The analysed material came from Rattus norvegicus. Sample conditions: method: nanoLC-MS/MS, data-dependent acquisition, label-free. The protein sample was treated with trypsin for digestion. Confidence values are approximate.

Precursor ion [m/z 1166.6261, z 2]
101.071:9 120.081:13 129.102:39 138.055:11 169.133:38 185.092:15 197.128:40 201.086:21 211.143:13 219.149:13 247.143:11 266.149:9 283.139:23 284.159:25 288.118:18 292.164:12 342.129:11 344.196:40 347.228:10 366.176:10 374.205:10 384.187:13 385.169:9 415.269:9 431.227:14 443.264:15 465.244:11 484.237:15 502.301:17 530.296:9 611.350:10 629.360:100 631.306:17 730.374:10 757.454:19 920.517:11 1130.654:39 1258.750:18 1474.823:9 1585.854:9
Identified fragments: 347.228 = y3 +TVK, 629.360 = y6 +PGQ, 757.454 = y7 +K, 920.517 = y8 +Y, 1130.654 = y10 +PI, 1258.750 = y11 +K, 1474.823 = y13 +TD, 201.086 = b2 +AE, 288.118 = b3 +S, 385.169 = b4 +P, 484.237 = b5 +V, 631.306 = b6 +F, 730.374 = b7 +V, 129.102 = y1-H2O, 611.350 = y6-H2O, 1585.854 = y14-NH3, 169.133 = internal PV-CO, 185.092 = internal SP, 197.128 = internal PV, 211.143 = internal PI, 219.149 = internal VF-CO, 247.143 = internal VF, 266.149 = internal SPV-H2O, 283.139 = internal PGQ, 284.159 = internal SPV, 292.164 = internal YK, 344.196 = internal PVF, 374.205 = internal PIY, 384.187 = internal PGQT, 431.227 = internal SPVF, 443.264 = internal PVFV, 502.301 = internal KPIY, 101.071 = immonium Q, 120.081 = immonium F
Peptide call: AESPVFVQTDKPIYKPGQTVK
Match confidence: 99%
Formula: C107H170N26O32 | Calculated mass: 2331.2474 Da | Mass error: -4.2 ppm | Intensity explained: 92% | Measured neutral mass: 2331.238 Da | Residues the ladder does not order: A1-E2, T9-D10, P12-I13, P16-Q18, T19-K21